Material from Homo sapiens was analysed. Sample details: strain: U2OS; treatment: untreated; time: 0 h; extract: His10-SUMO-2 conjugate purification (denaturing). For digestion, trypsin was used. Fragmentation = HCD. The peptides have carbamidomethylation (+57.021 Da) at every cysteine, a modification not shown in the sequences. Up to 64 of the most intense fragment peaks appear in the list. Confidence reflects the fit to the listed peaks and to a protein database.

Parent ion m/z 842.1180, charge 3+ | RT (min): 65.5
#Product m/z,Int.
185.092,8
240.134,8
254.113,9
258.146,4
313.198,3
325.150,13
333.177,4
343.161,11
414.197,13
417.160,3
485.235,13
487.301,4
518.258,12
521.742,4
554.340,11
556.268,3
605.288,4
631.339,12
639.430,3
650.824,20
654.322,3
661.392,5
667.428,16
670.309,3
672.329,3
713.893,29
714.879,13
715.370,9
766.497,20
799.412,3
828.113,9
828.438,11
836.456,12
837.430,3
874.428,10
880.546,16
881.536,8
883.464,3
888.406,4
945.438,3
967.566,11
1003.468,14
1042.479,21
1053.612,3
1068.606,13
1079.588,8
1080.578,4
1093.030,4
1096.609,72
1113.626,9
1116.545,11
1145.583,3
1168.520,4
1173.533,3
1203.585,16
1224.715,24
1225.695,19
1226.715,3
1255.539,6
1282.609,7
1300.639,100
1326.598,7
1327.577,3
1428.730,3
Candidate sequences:
1. [+43.0058]-LRLQIVNSEKPSLENELGQGEK, firm
Mods: carbamylation on the N-terminus | Elemental formula: C107H182N32O38 | Share of listed intensity explained: 60% | Source protein: Myb/SANT-like DNA-binding domain-containing protein 4 (MSANTD4, Q8NCY6) | Neutral mass: 2523.332 Da
Peak annotations: 333.177 y3; 518.258 y5; 631.339 y6; 874.428 y8; 1003.468 y9; 1116.545 y10; 1203.585 y11; 1300.639 y12; 650.824 y12^2; 1428.730 y13; 714.879 y13^2; 313.198 b2; 554.340 b4; 667.428 b5; 766.497 b6; 880.546 b7; 967.566 b8; 1096.609 b9; 1224.715 b10; 661.392 b11^2; 258.146 y2-H2O; 1079.588 b9-NH3; 639.430 a5; 185.092 PS internal; 414.197 NELG internal; 670.309 PSLENE internal